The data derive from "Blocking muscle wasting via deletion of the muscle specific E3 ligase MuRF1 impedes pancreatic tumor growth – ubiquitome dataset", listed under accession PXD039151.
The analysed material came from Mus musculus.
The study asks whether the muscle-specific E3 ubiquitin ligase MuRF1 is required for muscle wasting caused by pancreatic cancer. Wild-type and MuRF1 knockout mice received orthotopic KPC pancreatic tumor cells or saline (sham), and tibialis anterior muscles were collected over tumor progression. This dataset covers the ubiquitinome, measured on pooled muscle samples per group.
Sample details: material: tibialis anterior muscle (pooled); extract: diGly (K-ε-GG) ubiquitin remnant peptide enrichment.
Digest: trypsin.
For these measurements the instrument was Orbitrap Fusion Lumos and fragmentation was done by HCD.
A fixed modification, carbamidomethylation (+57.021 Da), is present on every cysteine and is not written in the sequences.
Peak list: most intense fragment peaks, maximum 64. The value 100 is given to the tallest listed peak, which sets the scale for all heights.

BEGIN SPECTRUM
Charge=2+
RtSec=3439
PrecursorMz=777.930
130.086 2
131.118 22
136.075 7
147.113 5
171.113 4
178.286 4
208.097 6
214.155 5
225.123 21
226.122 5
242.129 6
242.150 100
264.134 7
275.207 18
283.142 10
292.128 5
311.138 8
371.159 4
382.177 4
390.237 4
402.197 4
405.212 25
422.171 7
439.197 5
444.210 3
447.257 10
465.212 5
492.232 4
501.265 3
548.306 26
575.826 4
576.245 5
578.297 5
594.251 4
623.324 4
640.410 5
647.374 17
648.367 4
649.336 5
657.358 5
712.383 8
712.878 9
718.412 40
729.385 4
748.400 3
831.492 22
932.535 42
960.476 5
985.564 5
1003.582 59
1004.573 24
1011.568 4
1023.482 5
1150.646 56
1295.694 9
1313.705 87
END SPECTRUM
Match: IQYFATIAVTGDKK - 0.99
PTMs: none
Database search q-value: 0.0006
Observed mass: 1553.845 Da
Termini: one end was not made by the enzyme
Stretches of unproven order: I1-Q2
Assignments: 242.150 b2+; 1313.705 y12+; 1003.582 y10+; 1150.646 y11+; 932.535 y9+; 718.412 y7+; 548.306 y5+; 405.212 b3+; 831.492 y8+; 225.123 b2-NH3+; 275.207 y2+; 647.374 y6+; 283.142 internal-YF-CO; 447.257 y4+; 712.878 y13-NH3++; 1295.694 y12-H2O+; 311.138 internal-YF; 712.383 y13-H2O++; 264.134 internal-QY-CO; 136.075 imm Y; 657.358 y12++; 985.564 y10-H2O+; 292.128 internal-QY; 439.197 internal-QYF; 147.113 y1+; 214.155 a2+; 402.197 internal-TGDK; 171.113 internal-AV; 382.177 internal-YFA; 390.237 y3+; 623.324 b5+; 575.826 y11++; 130.086 y1-NH3+